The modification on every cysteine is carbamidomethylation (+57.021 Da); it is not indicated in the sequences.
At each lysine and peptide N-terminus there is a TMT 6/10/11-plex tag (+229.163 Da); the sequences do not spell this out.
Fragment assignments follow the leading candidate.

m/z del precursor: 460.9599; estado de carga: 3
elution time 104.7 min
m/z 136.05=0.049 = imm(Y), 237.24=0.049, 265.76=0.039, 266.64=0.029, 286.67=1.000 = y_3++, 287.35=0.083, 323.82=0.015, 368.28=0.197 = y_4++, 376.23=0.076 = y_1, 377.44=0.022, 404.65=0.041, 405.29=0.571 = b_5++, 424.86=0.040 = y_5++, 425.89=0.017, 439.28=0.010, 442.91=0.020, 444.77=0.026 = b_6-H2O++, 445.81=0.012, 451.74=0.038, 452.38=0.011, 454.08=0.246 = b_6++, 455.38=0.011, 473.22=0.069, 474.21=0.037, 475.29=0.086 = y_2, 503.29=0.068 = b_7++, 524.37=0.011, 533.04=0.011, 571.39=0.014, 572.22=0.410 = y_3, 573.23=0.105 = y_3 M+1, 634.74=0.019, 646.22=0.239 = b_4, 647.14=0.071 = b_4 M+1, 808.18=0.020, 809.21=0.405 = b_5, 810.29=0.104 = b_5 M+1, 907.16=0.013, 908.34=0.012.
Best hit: GFVLYPVK
Estimated confidence: secure, 99%
Calculated monoisotopic mass: 1379.8583 Da
Mass error: -0.3 ppm
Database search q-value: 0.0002
From protein: DNA-directed RNA polymerase II subunit RPB7 (Polr2g, P62488)
Position in protein: 64-71
Species: Mus musculus
Neutral mass: 1379.858 Da
Stretches of unproven order: G1-V3

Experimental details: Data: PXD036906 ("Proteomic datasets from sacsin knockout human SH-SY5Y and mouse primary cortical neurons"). Species of origin: Mus musculus. Protein cleavage by trypsin. The method of fragmentation was CID. Low-resolution MS/MS; allow 0.5 m/z on fragment masses.